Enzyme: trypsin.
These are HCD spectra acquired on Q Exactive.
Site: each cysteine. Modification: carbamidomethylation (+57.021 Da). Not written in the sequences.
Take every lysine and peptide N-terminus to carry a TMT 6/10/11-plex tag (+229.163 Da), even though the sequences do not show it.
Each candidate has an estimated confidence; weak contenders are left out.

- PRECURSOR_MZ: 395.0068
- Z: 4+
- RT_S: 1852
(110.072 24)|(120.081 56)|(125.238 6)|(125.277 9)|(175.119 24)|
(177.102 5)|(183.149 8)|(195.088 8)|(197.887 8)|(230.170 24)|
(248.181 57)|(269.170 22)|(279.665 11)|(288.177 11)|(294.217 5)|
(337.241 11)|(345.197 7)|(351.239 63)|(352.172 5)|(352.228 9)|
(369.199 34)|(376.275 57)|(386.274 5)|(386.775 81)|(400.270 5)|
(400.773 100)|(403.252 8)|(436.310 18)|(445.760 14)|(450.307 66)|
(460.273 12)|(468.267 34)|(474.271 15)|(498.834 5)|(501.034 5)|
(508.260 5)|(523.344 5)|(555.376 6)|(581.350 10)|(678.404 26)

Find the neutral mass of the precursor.
With 1.00728 as the proton mass, (m/z − 1.00728) × 4 = 1575.998 Da.

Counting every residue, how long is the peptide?
10 residues long.

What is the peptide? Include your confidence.
  KNVVPLVGHR (very strong, 99%)

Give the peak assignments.
y1 (175.119) | y3 (369.199) | y4 (468.267) | y5 (581.350) | y6 (678.404) | b1++ (294.217) | b2++ (351.239) | b3++ (400.773) | b4++ (450.307) | b5++ (498.834) | b6++ (555.376) | y3-NH3 (352.172) | internal-GH (195.088) | H immonium (110.072) | tag ion (230.170)

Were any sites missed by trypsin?
Missed cleavage count: 1; located after K1.

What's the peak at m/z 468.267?
The ion at m/z 468.267 is y4, corresponding to the last 4 residues (VGHR), charge 1+.

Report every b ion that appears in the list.
b1, b2, b3, b4, b5 and b6.